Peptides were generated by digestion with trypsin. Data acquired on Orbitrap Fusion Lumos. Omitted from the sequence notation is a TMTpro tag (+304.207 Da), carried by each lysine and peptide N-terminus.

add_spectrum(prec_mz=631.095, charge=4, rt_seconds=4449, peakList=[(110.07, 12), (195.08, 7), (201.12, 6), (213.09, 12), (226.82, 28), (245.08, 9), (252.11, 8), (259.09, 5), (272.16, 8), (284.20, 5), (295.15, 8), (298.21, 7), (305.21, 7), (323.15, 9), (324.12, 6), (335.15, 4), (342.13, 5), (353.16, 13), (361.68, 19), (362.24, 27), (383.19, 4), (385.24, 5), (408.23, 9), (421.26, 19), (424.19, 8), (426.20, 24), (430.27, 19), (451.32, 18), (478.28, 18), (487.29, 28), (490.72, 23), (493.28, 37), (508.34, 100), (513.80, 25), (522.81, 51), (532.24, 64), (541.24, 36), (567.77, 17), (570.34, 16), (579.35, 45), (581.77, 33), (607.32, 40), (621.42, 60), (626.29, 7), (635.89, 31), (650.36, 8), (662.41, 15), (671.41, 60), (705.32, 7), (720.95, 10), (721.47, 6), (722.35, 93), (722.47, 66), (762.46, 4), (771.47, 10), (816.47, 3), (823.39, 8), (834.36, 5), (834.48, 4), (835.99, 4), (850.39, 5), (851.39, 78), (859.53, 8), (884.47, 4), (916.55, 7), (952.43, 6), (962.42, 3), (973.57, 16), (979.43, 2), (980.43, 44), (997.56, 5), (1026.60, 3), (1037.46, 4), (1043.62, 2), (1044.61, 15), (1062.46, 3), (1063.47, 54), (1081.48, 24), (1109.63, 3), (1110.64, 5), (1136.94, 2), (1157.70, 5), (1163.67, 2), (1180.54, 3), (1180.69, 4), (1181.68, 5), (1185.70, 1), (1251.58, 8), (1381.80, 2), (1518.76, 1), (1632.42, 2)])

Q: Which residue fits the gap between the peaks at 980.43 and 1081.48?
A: Spacing 101.05 -> threonine (T), residue mass 101.05.

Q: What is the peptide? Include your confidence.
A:
#1 GMNDEETVALIAGGHTLGK 99%

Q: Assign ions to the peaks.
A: [(508.34, "y2"), (722.35, "b4"), (851.39, "b5"), (722.47, "y4"), (621.42, "y3"), (671.41, "y11^2"), (1063.47, "b7-H2O"), (522.81, "y8^2"), (579.35, "y9^2"), (980.43, "b6"), (607.32, "b3"), (493.28, "b2"), (635.89, "y10^2"), (487.29, "y7^2"), (362.24, "b1"), (513.80, "y8-H2O^2"), (1081.48, "b7"), (421.26, "y5-H2O^2"), (430.27, "y5^2"), (451.32, "y1"), (478.28, "y7-H2O^2"), (570.34, "y9-H2O^2"), (973.57, "y7"), (1044.61, "y8"), (662.41, "y11-H2O^2"), (353.16, "internal GGHT"), (110.07, "imm(H)"), (720.95, "y12^2"), (771.47, "y13^2"), (323.15, "internal AGGH"), (245.08, "internal DE"), (823.39, "a5"), (859.53, "y5"), (1251.58, "b9"), (252.11, "internal GGH"), (272.16, "internal TVA"), (705.32, "b4-NH3"), (916.55, "y6"), (298.21, "internal ALI"), (305.21, "whole tag"), (201.12, "internal TV"), (259.09, "internal EE"), (834.36, "b5-NH3"), (1157.70, "y9"), (385.24, "internal TVAL"), (284.20, "internal VAL"), (762.46, "y13-H2O^2"), (835.99, "y14^2"), (1180.54, "b8"), (1026.60, "y8-H2O"), (962.42, "b6-H2O")]

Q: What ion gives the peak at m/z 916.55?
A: Ion: y6. m/z: 916.55. Corresponds to the last 6 residues (GHTLGK), charge 1+.

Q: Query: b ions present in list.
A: b1, b2, b3, b4, b5, b6, b7, b8 and b9.

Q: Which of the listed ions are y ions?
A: y1, y2, y3, y4, y5, y6, y7, y8, y9, y10, y11, y12, y13 and y14.

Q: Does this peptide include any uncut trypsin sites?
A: Zero missed sites.